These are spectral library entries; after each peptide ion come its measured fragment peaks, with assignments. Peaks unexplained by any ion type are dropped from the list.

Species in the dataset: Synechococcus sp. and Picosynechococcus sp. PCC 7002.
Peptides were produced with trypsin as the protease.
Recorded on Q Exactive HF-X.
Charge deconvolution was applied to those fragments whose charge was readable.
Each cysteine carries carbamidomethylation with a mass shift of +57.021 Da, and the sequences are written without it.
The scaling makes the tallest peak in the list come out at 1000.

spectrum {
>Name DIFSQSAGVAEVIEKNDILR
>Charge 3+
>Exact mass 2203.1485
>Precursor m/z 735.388
Mass|I(rel)|Ion
201.122|388|a2
216.098|57|int(SAG)
229.118|128|b2
758.446|52|y6
807.451|121|y15^2
887.498|104|y7
914.982|63|y17^2
1000.585|98|y8
1099.636|61|y9
1211.671|113|y10-NH3
1228.678|62|y10
1299.714|162|y11
1455.797|1000|y13
}
How sure: 99%